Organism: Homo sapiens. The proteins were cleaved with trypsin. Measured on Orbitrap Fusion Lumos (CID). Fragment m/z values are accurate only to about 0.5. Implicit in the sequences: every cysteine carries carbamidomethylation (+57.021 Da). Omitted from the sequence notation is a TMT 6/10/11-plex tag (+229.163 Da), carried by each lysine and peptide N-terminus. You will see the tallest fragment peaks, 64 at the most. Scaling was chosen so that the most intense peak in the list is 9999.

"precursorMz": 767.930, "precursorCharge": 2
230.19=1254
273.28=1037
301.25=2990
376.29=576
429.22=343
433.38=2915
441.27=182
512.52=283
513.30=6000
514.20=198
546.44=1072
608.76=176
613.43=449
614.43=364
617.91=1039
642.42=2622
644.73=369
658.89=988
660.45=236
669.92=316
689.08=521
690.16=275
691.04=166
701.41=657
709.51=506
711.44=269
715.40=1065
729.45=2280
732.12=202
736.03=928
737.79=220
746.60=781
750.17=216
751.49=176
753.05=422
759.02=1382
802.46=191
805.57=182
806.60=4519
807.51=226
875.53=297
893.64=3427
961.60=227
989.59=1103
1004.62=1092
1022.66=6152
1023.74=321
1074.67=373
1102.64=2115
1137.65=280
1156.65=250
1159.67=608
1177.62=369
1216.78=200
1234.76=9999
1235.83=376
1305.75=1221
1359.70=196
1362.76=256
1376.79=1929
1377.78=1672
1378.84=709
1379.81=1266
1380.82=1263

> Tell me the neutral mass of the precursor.
(m/z − 1.00728) × 2 = 1533.845 Da.

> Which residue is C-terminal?
Lysine [K].

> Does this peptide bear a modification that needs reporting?
No, there is none to report.

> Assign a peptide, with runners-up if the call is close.
APDESPYIGK (firm, 99%)

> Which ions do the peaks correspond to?
  273.28 a1
  301.25 b1
  376.29 y1
  433.38 y2
  513.30 b3
  514.20 b3 M+1
  546.44 y3
  617.91 y9++
  642.42 b4
  701.41 a5
  709.51 y4
  711.44 b5-H2O
  729.45 b5
  759.02 precursor-H2O++
  806.60 y5
  807.51 y5 M+1
  875.53 y6-H2O
  893.64 y6
  961.60 a7
  989.59 b7
  1004.62 y7-H2O
  1022.66 y7
  1023.74 y7 M+1
  1074.67 a8
  1102.64 b8
  1137.65 y8
  1159.67 b9
  1216.78 y9-H2O
  1234.76 y9
  1235.83 y9 M+1

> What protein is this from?
Centriolin (CNTRL, Q7Z7A1), residues 381 to 390.

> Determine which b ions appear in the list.
b1, b3, b4, b5, b7, b8 and b9.